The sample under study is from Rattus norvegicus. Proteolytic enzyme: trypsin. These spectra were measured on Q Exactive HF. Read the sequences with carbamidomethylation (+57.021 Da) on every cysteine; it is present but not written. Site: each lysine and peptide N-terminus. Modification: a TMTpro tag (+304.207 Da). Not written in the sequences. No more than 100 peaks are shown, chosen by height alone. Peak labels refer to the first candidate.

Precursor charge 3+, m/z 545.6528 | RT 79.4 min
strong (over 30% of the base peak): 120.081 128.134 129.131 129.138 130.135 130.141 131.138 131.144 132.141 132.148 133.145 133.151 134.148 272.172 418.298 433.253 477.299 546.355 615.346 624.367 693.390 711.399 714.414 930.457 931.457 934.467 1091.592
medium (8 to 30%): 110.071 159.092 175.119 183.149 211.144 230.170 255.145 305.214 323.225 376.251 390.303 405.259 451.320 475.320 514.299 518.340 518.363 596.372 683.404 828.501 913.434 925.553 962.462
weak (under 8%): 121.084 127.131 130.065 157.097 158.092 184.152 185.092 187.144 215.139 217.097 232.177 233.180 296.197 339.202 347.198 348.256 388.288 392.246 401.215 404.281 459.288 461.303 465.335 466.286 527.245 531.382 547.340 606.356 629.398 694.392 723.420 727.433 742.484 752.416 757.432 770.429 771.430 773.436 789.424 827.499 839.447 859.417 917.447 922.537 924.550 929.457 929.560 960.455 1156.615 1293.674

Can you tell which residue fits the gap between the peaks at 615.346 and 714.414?
gap=99.068; residue=valine (V); residue mass=99.068

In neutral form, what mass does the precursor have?
A neutral mass of 1633.937 Da follows from (m/z − 1.00728) × 3.

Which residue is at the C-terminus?
The residue is arginine (R).

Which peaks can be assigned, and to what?
175.119 = y1 +R; 272.172 = y2 +P; 401.215 = y3 +E; 514.299 = y4 +L; 615.346 = y5 +T; 714.414 = y6 +V; 827.499 = y7 +I; 924.550 = y8 +P; 376.251 = b1 +A; 477.299 = b2 +T; 624.367 = b3 +F; 711.399 = b4 +S; 158.092 = y1-NH3; 255.145 = y2-NH3; 459.288 = b2-H2O; 606.356 = b3-H2O; 693.390 = b4-H2O; 348.256 = a1; 596.372 = a3; 683.404 = a4; 120.081 = imm F; 305.214 = tag ion; 127.131 = reporter; 128.134 = reporter; 129.131 = reporter; 129.138 = reporter; 130.135 = reporter; 130.141 = reporter; 131.138 = reporter; 131.144 = reporter; 132.141 = reporter; 132.148 = reporter; 133.145 = reporter; 133.151 = reporter; 134.148 = reporter; 121.084 = imm F isotope; 694.392 = b4-H2O isotope

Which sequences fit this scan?
ATFSPIVTLEPR [almost certain]

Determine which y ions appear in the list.
y1, y2, y3, y4, y5, y6, y7 and y8.

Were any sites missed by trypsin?
None.